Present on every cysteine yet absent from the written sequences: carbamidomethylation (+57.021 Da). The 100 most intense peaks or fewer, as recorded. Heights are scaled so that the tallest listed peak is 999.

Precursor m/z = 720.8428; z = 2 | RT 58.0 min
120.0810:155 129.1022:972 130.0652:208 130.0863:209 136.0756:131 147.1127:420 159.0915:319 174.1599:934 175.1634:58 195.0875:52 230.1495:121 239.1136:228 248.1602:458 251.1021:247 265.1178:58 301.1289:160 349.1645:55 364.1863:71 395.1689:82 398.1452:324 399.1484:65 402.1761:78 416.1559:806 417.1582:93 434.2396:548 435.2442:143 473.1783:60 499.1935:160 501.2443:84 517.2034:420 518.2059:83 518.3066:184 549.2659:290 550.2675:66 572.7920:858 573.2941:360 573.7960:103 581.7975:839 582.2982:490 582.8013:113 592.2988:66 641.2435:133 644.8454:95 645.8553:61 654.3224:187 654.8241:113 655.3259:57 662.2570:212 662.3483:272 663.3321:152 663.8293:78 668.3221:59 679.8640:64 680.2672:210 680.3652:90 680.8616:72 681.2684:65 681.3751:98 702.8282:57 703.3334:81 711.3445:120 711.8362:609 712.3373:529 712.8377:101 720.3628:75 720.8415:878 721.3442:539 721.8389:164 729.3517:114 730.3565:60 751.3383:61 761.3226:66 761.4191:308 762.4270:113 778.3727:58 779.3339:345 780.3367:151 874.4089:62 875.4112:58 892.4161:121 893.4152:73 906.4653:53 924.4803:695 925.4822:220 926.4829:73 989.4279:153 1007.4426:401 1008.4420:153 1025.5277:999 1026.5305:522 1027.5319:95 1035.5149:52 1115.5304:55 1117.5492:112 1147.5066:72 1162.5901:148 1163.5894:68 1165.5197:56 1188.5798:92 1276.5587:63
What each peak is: y1 +K at 147.1127 | y2 +T at 248.1602 | y3 +W at 434.2396 | y4 +D at 549.2659 | y5 +I at 662.3483 | y6 +V at 761.4191 | y7 +Y at 924.4803 | y8 +T at 1025.5277 | y9 +H at 1162.5901 | y9(2+) at 581.7975 | y10(2+) +Y at 663.3321 | b3 +DYH at 416.1559 | b4 +T at 517.2034 | b5 +Y at 680.2672 | b6 +V at 779.3339 | b7 +I at 892.4161 | b8 +D at 1007.4426 | y1-H2O at 129.1022 | y1-NH3 at 130.0863 | y2-H2O at 230.1495 | y7-H2O at 906.4653 | y9-H2O(2+) at 572.7920 | y10-H2O(2+) at 654.3224 | b3-H2O at 398.1452 | b4-H2O at 499.1935 | b5-H2O at 662.2570 | b6-H2O at 761.3226 | b7-H2O at 874.4089 | b8-H2O at 989.4279 | b10-H2O at 1276.5587 | a2 at 251.1021 | a6 at 751.3383 | prec-H2O(2+) at 711.8362 | prec(2+) at 720.8415 | int(HT) at 239.1136 | int(TY) at 265.1178 | int(YH) at 301.1289 | int(TYV) at 364.1863 | int(YHT) at 402.1761 | int(HTYV) at 501.2443 | imm Y at 136.0756 | imm W at 159.0915 | b3-H2O+i at 399.1484 | b3+i at 417.1582 | y3+i at 435.2442 | b4+i at 518.2059 | y4+i at 550.2675 | y9-H2O(2+)+i at 573.2941 | y9-H2O(2+)+2i at 573.7960 | y9(2+)+i at 582.2982 | y9(2+)+2i at 582.8013 | y10-H2O(2+)+i at 654.8241 | y10-H2O(2+)+2i at 655.3259 | y10(2+)+i at 663.8293 | b5+i at 681.2684 | prec-H2O(2+)+i at 712.3373 | prec-H2O(2+)+2i at 712.8377 | prec(2+)+i at 721.3442 | y6+i at 762.4270 | b6+i at 780.3367 | b7-H2O+i at 875.4112 | b7+i at 893.4152 | y7+i at 925.4822 | y7+2i at 926.4829 | b8+i at 1008.4420 | y8+i at 1026.5305 | y8+2i at 1027.5319 | y9+i at 1163.5894
Best hit: DYHTYVIDWTK
Probability: 0.99
Theoretical neutral mass: 1439.6721 Da | Mass error: -0.8 ppm | Explained intensity: 83% | Protein match: Crh-like protein CRH11 (CRH11, Q5AFA2) | Location: 159-169 | Observed mass: 1439.671 Da | Residues whose order the peaks leave open: none

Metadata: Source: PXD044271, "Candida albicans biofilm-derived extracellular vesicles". The biological material was derived from Candida albicans. Experimental condition: strain: SC5314; material: biofilm-derived extracellular vesicles; medium: RPMI 1640 with HEPES; time: 48 h biofilm growth. Peptides were produced with trypsin as the protease. Run on Q Exactive HF.